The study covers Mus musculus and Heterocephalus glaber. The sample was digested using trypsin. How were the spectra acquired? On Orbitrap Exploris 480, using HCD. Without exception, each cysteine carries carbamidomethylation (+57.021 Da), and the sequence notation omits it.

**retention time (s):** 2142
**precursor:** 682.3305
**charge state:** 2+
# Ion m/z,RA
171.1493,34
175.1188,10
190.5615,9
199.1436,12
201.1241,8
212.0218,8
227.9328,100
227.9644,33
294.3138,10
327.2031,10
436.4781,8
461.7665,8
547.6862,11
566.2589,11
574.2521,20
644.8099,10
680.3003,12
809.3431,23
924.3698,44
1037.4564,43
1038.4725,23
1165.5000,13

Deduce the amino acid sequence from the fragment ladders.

Given a precursor m/z of 682.3305 and a charge of 2+, the neutral mass equals 1362.646 Da.

y-ion ladder, read starting at the C-terminus, from H2O plus a proton (19.018):
y1 175.1188: +156.1010 = R
y 566.2589: +391.1401 = an open gap
y 680.3003: +114.0414 = N
y 809.3431: +129.0428 = E
y 924.3698: +115.0267 = D
y 1037.4564: +113.0866 = L/I
y 1165.5000: +128.0436 = Q
Whole peptide (MH+) minus the last y ion: 198.15 = perhaps V + V

b series from the N-terminal end, starting value H+ (1.007):
b2 199.1436: +198.1363 = perhaps V + V
b3 327.2031: +128.0595 = Q

Combined: <198.1363>QLDEN<391.1401>R. These steps give only the mass of each gap. Mass does not tell L from I, so L stands for either.

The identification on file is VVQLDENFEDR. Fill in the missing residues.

- VV: calculated 198.137, observed 198.1363
- FED: calculated 391.138, observed 391.1401
The whole peptide comes to 1362.642 Da, against 1362.646 measured.

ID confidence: 0.99
Peak identities: 171.1493 (a2), 175.1188 (y1), 199.1436 (b2), 327.2031 (b3), 566.2589 (y4), 574.2521 (y9-18^2+), 680.3003 (y5), 809.3431 (y6), 924.3698 (y7), 1037.4564 (y8), 1165.5000 (y9)